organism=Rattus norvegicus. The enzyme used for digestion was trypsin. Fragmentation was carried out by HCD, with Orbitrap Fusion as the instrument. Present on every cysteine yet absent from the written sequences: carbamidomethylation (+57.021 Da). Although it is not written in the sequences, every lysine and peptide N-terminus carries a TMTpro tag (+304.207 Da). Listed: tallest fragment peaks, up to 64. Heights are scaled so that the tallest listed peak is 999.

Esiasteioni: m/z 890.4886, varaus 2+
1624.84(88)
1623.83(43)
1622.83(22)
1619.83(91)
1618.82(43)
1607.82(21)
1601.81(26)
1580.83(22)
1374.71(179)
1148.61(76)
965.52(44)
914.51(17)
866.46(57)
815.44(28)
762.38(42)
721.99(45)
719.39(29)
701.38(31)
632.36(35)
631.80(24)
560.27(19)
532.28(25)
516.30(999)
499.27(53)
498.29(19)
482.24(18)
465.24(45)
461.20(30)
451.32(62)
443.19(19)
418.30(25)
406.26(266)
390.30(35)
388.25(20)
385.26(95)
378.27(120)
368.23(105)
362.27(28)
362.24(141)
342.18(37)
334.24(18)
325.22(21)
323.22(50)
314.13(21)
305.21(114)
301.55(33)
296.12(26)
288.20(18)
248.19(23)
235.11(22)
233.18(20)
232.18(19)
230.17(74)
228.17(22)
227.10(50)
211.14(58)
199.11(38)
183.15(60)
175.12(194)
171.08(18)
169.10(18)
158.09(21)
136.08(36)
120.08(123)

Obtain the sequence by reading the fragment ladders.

Charge 2+ and m/z 890.4886 put the neutral mass of the precursor at 1778.963 Da.

y series, read from the C-terminus, starting from water plus a proton (19.018):
y1 175.12: +156.10 = R
y2 288.20: +113.08 = L/I
y3 385.26: +97.06 = P
y4 516.30: +131.04 = M
y? 815.44: +299.14 = a gap, not read here
y? 914.51: +99.07 = V
y? 1148.61: +234.10 = possibly A + Y, or F + S, or H + P (order not shown)
y? 1374.71: +226.10 = possibly E + P (order not shown)
Taking the last y ion from MH+ leaves 405.26 = T with the terminal +304.21

Stepping through the b ions from the N-terminus, beginning from a proton (1.007):
b1 406.26: +405.25 = T with the terminal +304.21
b3 632.36: +226.10 = possibly E + P (order not shown)
b4 719.39: +87.03 = S
b5 866.46: +147.07 = F
b6 965.52: +99.06 = V

These singly charged ions give only part of the sequence: T{226.10}SFV{299.14}MPLR. Mass does not tell L from I, so L stands for either.

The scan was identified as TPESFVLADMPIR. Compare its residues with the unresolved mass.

The gap of 226.10 is PE, calculated 226.095.
The gap of 299.14 is LAD, calculated 299.148.
Whole peptide: calculated 1778.956 Da, measured 1778.963.

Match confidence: 99%
Assignments:
y1	175.12
y2	288.20
y3	385.26
y4	516.30
y7	815.44
y8	914.51
y10	1148.61
y12	1374.71
b1	406.26
b3	632.36
b4	719.39
b5	866.46
b6	965.52
y1-NH3	158.09
y3-NH3	368.23
y4-H2O	498.29
y4-NH3	499.27
b4-H2O	701.38
a1	378.27
int PI-CO	183.15
int PE-CO	199.11
int PI	211.14
int PE	227.10
int SF	235.11
int PES-H2O	296.12
int PES	314.13
int MPI	342.18
int PESF	461.20
int PESFV	560.27
immonium F	120.08
tag ion	305.21